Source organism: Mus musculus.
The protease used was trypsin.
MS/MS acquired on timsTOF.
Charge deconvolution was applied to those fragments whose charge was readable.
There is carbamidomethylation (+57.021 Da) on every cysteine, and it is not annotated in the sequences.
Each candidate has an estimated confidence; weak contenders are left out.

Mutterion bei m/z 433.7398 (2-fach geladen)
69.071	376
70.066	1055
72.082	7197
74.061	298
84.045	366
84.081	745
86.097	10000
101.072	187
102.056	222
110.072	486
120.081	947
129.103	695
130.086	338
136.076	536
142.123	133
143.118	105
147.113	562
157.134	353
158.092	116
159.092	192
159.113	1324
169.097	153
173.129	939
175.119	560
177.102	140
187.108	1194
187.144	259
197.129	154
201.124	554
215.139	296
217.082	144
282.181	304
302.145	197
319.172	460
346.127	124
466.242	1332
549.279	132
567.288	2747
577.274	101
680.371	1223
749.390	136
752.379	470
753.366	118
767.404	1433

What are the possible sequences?
* VSLTFSGR | 99%

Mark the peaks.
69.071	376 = unknown
70.066	1055 = unknown
72.082	7197 = imm V
74.061	298 = imm T
84.045	366 = unknown
84.081	745 = unknown
86.097	10000 = imm L/I
101.072	187 = unknown
102.056	222 = unknown
110.072	486 = unknown
120.081	947 = imm F
129.103	695 = unknown
130.086	338 = unknown
136.076	536 = unknown
142.123	133 = unknown
143.118	105 = unknown
147.113	562 = unknown
157.134	353 = unknown
158.092	116 = y1-NH3
159.092	192 = unknown
159.113	1324 = a2
169.097	153 = b2-H2O
173.129	939 = int. SL-CO
175.119	560 = y1
177.102	140 = unknown
187.108	1194 = b2
187.144	259 = int. LT-CO
197.129	154 = int. LT-H2O
201.124	554 = int. SL
215.139	296 = int. LT
217.082	144 = unknown
282.181	304 = b3-H2O
302.145	197 = y3-NH3
319.172	460 = y3
346.127	124 = unknown
466.242	1332 = y4
549.279	132 = y5-H2O
567.288	2747 = y5
577.274	101 = unknown
680.371	1223 = y6
749.390	136 = y7-H2O
752.379	470 = unknown
753.366	118 = unknown
767.404	1433 = y7

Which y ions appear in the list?
y1, y3, y4, y5, y6 and y7.